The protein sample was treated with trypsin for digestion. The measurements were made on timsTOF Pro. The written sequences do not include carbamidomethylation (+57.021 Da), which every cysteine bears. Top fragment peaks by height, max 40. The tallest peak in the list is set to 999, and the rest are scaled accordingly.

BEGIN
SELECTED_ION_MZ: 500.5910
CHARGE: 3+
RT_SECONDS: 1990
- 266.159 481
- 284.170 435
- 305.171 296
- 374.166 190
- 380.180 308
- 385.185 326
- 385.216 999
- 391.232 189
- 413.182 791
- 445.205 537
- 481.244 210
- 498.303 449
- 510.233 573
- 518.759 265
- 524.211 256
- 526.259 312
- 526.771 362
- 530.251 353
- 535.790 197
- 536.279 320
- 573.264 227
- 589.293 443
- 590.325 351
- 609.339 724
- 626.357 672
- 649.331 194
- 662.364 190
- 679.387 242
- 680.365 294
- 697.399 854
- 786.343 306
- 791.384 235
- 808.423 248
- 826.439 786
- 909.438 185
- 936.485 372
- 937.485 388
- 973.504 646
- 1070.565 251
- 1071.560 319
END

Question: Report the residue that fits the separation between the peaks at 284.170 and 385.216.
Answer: Observed 101.046, residue mass 101.048, matched to threonine (T).

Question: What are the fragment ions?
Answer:
m/z 266.159: y2-H2O
m/z 284.170: y2
m/z 305.171: y5-NH3 2+
m/z 385.216: y3
m/z 413.182: b3-NH3
m/z 445.205: internal PFEA
m/z 498.303: y4
m/z 510.233: b4-NH3
m/z 526.771: y9-H2O 2+
m/z 535.790: y9 2+
m/z 573.264: internal PFEAQ
m/z 609.339: y5-NH3
m/z 626.357: y5
m/z 679.387: y6-H2O
m/z 680.365: y6-NH3
m/z 697.399: y6
m/z 786.343: b6-NH3
m/z 808.423: y7-H2O
m/z 826.439: y7
m/z 973.504: y8
m/z 1070.565: y9
m/z 1071.560: y9 M+1

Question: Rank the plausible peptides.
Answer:
* WDKPFEAQLTHK [0.99]

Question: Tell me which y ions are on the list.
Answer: y2, y3, y4, y5, y6, y7, y8 and y9.

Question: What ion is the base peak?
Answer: The peak at m/z 385.216 is the ion y3, which here means the last 3 residues (THK), charge 1+.